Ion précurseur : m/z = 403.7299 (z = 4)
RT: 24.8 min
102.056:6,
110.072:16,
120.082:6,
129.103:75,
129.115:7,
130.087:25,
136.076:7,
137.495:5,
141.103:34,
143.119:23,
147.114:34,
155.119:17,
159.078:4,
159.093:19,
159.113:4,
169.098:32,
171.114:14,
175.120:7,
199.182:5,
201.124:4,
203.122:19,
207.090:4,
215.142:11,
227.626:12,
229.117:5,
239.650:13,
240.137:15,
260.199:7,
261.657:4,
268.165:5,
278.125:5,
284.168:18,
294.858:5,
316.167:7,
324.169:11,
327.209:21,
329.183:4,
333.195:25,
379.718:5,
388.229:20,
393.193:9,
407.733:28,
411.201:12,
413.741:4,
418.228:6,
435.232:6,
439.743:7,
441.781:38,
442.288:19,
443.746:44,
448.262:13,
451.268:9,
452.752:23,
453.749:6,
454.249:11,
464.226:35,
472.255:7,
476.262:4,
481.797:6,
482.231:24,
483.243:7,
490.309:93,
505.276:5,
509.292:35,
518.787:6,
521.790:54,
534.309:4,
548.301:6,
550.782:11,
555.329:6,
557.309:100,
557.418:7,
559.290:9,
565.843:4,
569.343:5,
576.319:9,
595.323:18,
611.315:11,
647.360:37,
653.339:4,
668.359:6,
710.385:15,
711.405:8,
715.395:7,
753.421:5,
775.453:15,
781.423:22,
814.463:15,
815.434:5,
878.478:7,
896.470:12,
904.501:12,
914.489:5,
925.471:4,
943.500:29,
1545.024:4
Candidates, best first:
- SVHSALIEKAQGMLK (99%)
Modified residues: none | Calculated mass: 1610.8814 Da | Matched intensity: 37% | Bond coverage: 11 of 14 | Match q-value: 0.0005 | Protein match: Fructose-1,6-bisphosphate aldolase/phosphatase (fbp, A0A1M6EZI1) | Observed mass: 1610.890 Da | Specificity: one end was not made by the enzyme
Peak identities: 129.103: y1-H2O, 443.746: y8-H2O^2+, 647.360: y6, 509.292: y9^2+, 464.226: b5-H2O, 147.114: y1, 169.098: b2-H2O, 130.087: y1-NH3, 482.231: b5, 452.752: y8^2+, 388.229: y7^2+, 595.323: b6, 110.072: H immonium, 775.453: y7, 448.262: y4, 904.501: y8, 411.201: b4, 324.169: b3, 393.193: b4-H2O, 559.290: y5-NH3, 576.319: y5, 260.199: y2, 518.787: b10^2+, 102.056: E immonium, 379.718: y7-NH3^2+, 329.183: int. EKA, 565.843: y10^2+, 159.113: a2

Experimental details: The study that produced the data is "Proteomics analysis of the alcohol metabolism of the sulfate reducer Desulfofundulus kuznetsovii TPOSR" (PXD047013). Species of origin: Desulfofundulus sp. TPOSR. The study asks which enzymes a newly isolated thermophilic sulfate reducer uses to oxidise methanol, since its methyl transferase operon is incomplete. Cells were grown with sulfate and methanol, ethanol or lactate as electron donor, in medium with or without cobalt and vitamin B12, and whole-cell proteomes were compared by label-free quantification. Sample details: strain: TPOSR (DSM 110707); genome: GCF_011393055.1; material: cells; treatment: methanol (20 mM) as electron donor; time: mid-exponential phase. Enzyme used for proteolysis: trypsin. The instrument was Orbitrap Exploris 480, and the fragmentation method was HCD.